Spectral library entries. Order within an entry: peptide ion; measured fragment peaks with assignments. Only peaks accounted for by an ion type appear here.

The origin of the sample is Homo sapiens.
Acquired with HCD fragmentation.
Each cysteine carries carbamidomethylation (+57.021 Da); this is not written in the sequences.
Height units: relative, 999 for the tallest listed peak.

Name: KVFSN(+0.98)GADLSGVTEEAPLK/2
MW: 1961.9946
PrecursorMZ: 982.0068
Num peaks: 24
120.081 166 immonium F
129.102 978 y1-18
147.112 317 y1
211.144 200 b2-17
228.170 154 b2
357.250 999 y3
375.238 180 b3
428.286 411 y4
462.270 113 b4
557.328 151 y5
577.297 471 b5
787.418 220 y7
820.381 192 b8
943.508 204 y9
972.995 122 precursor-18^2
973.500 161 precursor-18^2 M+1
1030.541 291 y10
1143.626 227 y11
1258.650 150 y12
1386.703 518 y14
1501.736 254 y15
1588.763 307 y16
1606.753 209 b16
1735.836 169 y17
Estimated probability: 99%

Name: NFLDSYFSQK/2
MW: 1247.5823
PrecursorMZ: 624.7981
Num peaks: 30
120.081 593 immonium F
129.102 80 y1-18
130.086 54 y1-17
136.076 81 immonium Y
147.113 79 y1
216.098 33 int SQ
217.097 210 int FS-18
233.165 118 int FL-28
234.124 999 a2
235.108 35 int FS
245.092 47 b2-17
257.161 42 y2-18
258.145 67 y2-17
261.160 34 int FL
262.119 241 b2
275.172 59 y2
348.119 47 int DSY-18
357.193 43 b3-18
358.174 33 b3-17
362.204 227 y3
366.129 54 int DSY
375.203 143 b3
509.272 172 y4
513.198 30 int DSYF
672.336 78 y5
759.367 210 y6
856.383 43 y7-18
874.395 463 y7
969.471 52 y8-18
987.479 515 y8
Estimated probability: 99%